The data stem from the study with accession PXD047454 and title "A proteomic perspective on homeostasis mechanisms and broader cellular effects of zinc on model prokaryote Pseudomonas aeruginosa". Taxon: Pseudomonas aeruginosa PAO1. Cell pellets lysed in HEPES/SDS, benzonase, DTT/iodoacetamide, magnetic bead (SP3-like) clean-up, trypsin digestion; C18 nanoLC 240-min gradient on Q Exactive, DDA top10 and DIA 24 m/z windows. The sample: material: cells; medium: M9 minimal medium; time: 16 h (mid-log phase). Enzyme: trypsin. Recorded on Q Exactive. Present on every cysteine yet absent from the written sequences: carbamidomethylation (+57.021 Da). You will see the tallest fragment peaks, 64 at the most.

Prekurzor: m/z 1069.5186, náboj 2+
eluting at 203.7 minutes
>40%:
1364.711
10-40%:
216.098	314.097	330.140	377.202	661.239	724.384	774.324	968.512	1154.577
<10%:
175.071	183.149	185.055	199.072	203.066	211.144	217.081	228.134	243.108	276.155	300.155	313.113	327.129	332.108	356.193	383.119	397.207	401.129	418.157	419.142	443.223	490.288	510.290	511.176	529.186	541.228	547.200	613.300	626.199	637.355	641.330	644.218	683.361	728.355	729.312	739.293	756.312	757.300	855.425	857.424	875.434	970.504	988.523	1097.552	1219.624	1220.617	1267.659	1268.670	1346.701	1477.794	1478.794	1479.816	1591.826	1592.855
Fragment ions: 276.155 -> y2 +EK, 377.202 -> y3 +T, 490.288 -> y4 +I, 637.355 -> y5 +F, 724.384 -> y6 +S, 855.425 -> y7 +M, 968.512 -> y8 +L, 1097.552 -> y9 +E, 1154.577 -> y10 +G, 1267.659 -> y11 +I, 1364.711 -> y12 +P, 1477.794 -> y13 +L, 1591.826 -> y14 +N, 203.066 -> b2 +DS, 332.108 -> b3 +E, 419.142 -> b4 +S, 547.200 -> b5 +Q, 661.239 -> b6 +N, 774.324 -> b7 +L, 1346.701 -> y12-H2O, 185.055 -> b2-H2O, 314.097 -> b3-H2O, 401.129 -> b4-H2O, 529.186 -> b5-H2O, 644.218 -> b6-NH3, 756.312 -> b7-H2O, 757.300 -> b7-NH3, 175.071 -> a2, 183.149 -> int(LP-CO), 199.072 -> int(SE-H2O), 211.144 -> int(LP), 216.098 -> int(SQ), 217.081 -> int(SE), 228.134 -> int(NL), 243.108 -> int(QN), 300.155 -> int(IGE), 330.140 -> int(SQN), 356.193 -> int(QNL), 397.207 -> int(PIGE), 443.223 -> int(SQNL), 510.290 -> int(PIGEL), 641.330 -> int(PIGELM), 1268.670 -> y11 13C, 1478.794 -> y13 13C
Peptide: DSESQNLPIGELMSFITEK (confidence 99%)
Modified residues: none | Formula: C92H148N22O34S | Monoisotopic mass: 2137.0249 Da | Precursor error: -1.1 ppm | Matched intensity: 81% | Bonds covered: 16 of 18 | Source protein: Proline--tRNA ligase (proS, Q9I502) | Residues: 550-568 | Precursor neutral mass: 2137.023 Da